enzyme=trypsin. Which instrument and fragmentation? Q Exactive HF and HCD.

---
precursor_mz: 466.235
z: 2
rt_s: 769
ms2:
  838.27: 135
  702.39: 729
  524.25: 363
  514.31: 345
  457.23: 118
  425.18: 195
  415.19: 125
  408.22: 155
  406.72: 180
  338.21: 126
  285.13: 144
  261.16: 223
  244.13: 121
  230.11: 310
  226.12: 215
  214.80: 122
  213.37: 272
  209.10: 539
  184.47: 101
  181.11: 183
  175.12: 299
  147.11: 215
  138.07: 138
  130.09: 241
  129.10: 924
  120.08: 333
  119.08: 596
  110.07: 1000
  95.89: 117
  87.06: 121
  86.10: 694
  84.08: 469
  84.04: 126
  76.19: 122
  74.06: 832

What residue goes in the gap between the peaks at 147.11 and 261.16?
The residue mass of asparagine (N) is 114.04, which matches the gap of 114.05.

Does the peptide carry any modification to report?
No, none.

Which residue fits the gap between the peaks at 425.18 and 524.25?
gap=99.07; residue=valine (V); residue mass=99.07

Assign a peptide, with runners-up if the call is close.
- HASEVFNK (prob. 99%)

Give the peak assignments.
110.07	H immonium
129.10	y1-H2O
209.10	b2
84.08	K-NH3 immonium
524.25	b5
120.08	F immonium
130.09	y1-NH3
261.16	y2
147.11	y1
425.18	b4
181.11	a2
408.22	y3
84.04	E-H2O immonium
244.13	y2-NH3
87.06	N immonium
457.23	p-H2O 2+

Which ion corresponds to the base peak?
For m/z 110.07, the assignment is H immonium: the immonium ion of histidine.

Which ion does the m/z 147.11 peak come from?
m/z 147.11 is y1: the last residue (K), charge 1+.